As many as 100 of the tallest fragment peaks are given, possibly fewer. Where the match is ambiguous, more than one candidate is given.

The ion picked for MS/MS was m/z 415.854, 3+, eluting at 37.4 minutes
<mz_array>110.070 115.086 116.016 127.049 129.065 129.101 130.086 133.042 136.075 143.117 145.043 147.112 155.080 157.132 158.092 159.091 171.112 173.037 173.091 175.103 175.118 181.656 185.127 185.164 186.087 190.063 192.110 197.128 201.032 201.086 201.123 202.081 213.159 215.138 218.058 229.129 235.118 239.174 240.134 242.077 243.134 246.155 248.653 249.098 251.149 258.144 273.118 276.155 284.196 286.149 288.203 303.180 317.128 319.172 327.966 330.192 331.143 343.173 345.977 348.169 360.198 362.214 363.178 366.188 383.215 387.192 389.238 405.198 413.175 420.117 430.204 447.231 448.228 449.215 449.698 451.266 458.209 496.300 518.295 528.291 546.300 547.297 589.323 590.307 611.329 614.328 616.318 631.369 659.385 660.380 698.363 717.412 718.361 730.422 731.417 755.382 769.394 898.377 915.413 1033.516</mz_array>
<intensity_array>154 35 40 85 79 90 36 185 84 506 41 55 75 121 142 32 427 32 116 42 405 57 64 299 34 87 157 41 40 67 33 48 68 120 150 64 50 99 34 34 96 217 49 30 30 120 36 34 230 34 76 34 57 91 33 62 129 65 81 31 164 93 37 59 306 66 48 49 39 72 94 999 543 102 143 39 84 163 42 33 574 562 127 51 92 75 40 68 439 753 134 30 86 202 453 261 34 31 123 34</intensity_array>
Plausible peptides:
1. C(cam)GIC(cam)GSDLHAR | almost certain, 99%
Formula: C48H80N18O17S2
Matched intensity: 24%
Bonds covered: 9 of 10
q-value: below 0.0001
Organism: Mycobacterium tuberculosis
Measured neutral mass: 1244.540 Da
Peak labels: 110.070 imm(H); 133.042 a1; 158.092 y1-NH3; 175.118 y1; 190.063 a2; 192.110 y3(2+); 218.058 b2; 229.129 y2-NH3; 246.155 y2; 248.653 y4(2+); 331.143 b3; 366.188 y3-NH3; 383.215 y3; 420.117 int(C(cam)GSD); 449.698 y8-NH3(2+); 458.209 y8(2+); 496.300 y4; 611.329 y5; 698.363 y6; 755.382 y7; 898.377 y8-NH3; 915.413 y8
Likely also present: VALVSGGAR/2 at m/z 415.25, with 171.112 b2; 284.196 b3; 303.180 y3; 360.198 y4; 447.231 y5; 546.300 y6; 659.385 y7; 730.422 y8

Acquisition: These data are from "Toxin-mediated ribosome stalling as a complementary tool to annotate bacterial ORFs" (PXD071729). Source species: Mycobacterium tuberculosis H37Rv. Digestion protease: trypsin. The mass spectrometer was Orbitrap Eclipse.